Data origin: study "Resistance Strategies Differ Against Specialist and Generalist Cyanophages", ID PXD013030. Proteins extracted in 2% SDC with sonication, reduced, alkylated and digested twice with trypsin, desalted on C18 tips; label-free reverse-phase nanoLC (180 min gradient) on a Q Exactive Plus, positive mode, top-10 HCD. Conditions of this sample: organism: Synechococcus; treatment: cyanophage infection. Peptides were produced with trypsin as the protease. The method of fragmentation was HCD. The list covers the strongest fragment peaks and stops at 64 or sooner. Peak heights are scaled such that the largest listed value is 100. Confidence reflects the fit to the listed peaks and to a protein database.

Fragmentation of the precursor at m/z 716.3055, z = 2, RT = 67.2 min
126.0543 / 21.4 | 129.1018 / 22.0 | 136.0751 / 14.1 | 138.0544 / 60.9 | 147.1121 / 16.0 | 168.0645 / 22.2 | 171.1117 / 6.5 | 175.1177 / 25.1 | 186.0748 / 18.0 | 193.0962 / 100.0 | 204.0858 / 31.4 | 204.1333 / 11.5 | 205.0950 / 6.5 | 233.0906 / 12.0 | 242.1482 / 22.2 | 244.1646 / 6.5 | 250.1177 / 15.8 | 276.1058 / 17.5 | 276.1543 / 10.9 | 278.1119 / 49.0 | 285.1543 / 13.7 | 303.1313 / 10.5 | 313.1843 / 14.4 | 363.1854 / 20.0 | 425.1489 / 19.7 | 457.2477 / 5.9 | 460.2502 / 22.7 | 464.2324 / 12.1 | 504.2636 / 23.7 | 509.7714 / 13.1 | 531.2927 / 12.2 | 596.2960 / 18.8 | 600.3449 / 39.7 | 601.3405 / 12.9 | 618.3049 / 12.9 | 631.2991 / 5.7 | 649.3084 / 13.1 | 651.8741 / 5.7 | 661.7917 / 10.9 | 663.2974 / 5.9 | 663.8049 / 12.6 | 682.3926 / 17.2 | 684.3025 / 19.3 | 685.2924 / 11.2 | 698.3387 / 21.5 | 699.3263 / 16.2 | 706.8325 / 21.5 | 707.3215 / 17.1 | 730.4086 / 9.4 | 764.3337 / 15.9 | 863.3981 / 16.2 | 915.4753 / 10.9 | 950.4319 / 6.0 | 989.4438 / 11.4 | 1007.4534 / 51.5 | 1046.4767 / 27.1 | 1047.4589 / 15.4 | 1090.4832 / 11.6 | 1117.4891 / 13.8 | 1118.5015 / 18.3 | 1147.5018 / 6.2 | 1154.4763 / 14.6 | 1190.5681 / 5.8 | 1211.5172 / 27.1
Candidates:
- [Carbamidomethyl]-YGM[Oxidation]GSVDNATSEK [0.85]
- other [0.15]
Calculated monoisotopic mass: 1430.5984 Da | Mass error: -1.3 ppm | Explained intensity: 39% | Bonds covered: 11 of 12 | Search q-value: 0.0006
Interpreted peaks:
  129.10 y(1)-H2O
  136.08 imm Y
  147.11 y(1)
  193.10 a(1)
  250.12 a(2)
  276.15 y(2)
  278.11 b(2)
  363.19 y(3)
  425.15 b(3)
  464.23 y(4)
  631.30 y(6)-H2O
  649.31 y(6)
  684.30 p-CH4SO^2+
  764.33 y(7)
  863.40 y(8)
  950.43 y(9)
  989.44 y(10)-H2O
  1007.45 y(10)
  1154.48 y(11)
  1211.52 y(12)